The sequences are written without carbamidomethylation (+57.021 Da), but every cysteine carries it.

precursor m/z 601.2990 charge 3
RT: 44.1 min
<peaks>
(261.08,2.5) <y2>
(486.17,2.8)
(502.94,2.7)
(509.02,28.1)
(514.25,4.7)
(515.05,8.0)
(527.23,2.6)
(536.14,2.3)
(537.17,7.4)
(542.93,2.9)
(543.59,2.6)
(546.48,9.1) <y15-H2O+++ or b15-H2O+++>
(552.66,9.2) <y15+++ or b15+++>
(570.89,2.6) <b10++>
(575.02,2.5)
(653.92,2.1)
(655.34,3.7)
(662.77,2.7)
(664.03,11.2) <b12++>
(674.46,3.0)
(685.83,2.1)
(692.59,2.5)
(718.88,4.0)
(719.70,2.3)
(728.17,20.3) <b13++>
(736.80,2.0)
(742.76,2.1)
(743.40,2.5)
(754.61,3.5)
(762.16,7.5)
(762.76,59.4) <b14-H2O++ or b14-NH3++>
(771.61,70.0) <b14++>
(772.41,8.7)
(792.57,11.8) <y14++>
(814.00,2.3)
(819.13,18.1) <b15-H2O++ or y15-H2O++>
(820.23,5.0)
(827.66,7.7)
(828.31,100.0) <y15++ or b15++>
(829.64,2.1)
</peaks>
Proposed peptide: FAVGEKRQHSADQSLE, 99%
Calculated monoisotopic mass: 1800.8755 Da | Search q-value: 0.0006 | Species: Schizosaccharomyces pombe | Measured neutral mass: 1800.875 Da

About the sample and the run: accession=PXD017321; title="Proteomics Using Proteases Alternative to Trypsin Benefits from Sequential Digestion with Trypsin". Organism(s): Schizosaccharomyces pombe OY26. Sample details: strain: oy26; material: whole cell lysate; extract: in-gel digest with GluC. Proteins were proteolysed with Glu-C. Mass spectrometer LTQ Orbitrap Elite, fragmentation CID. Fragments were measured at unit resolution, so match them within 0.5 m/z.